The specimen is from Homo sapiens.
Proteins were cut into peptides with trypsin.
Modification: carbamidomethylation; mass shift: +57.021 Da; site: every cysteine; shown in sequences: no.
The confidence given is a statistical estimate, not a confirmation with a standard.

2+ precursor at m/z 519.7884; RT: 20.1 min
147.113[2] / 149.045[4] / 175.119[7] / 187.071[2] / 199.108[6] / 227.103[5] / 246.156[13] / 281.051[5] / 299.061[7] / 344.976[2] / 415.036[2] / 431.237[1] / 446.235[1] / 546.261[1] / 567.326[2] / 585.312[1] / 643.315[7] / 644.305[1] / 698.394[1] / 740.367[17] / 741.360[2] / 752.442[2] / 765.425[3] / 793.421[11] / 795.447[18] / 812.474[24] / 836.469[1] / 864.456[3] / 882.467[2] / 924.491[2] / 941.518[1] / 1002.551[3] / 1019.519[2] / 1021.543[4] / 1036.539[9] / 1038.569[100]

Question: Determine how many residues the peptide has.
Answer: Residue count: 9.

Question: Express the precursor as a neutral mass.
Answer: 1037.562 Da, the result of (m/z minus 1.00728) times 2.

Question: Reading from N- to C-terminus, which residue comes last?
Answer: That is arginine (R).

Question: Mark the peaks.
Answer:
y1: 175.119
y2: 246.156
y4: 446.235
y7: 812.474
y8: 941.518
b2: 227.103
b7: 793.421
b8: 864.456
y5-17: 585.312
y6-17: 698.394
y7-17: 795.447
y8-17: 924.491
a2: 199.108
a7: 765.425
prec: 1038.569
internal PLRAE: 567.326

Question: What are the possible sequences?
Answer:
* PEPLRAEAR (99%)

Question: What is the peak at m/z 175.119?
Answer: Peak at m/z 175.119, assigned y1: the last residue (R), charge 1+.

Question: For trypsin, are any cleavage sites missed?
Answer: n = 1; after R5.

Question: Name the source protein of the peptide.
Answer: Nestin (NES, P48681), residues 425 to 433.

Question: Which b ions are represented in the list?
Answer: b2, b7 and b8.